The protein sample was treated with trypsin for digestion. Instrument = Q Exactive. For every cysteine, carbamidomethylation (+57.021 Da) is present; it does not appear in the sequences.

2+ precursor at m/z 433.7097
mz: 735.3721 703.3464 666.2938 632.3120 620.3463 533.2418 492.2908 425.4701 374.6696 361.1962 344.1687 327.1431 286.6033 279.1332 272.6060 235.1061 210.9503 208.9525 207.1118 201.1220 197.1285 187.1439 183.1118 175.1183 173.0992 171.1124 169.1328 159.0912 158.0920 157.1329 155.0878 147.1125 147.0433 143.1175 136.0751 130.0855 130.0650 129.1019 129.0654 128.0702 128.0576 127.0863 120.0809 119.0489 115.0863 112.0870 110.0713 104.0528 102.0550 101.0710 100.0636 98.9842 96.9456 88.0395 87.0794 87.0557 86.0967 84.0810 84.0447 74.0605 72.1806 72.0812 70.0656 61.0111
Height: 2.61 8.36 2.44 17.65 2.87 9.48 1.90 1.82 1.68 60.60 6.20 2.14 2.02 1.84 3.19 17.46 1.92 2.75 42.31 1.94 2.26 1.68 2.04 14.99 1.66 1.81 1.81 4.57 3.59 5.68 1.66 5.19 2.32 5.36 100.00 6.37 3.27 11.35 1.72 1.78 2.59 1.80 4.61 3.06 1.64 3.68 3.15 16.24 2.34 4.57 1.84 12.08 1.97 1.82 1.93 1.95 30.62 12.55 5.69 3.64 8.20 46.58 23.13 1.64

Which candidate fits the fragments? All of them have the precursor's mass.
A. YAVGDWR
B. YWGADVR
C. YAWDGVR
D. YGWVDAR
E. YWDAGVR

(A)
For the b and y ions, the match counts are 6 for A, 2 for B, 4 for C, 2 for D and 2 for E.

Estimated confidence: 98%
Annotation: 175.1183 [y1 +R]; 361.1962 [y2 +W]; 533.2418 [y4 +GD]; 632.3120 [y5 +V]; 703.3464 [y6 +A]; 235.1061 [b2 +YA]; 158.0920 [y1-17]; 344.1687 [y2-17]; 207.1118 [a2]; 143.1175 [internal AV-28]; 171.1124 [internal AV]; 72.0812 [V immonium]; 88.0395 [D immonium]; 112.0870 [R-17 immonium]; 136.0751 [Y immonium]; 159.0912 [W immonium]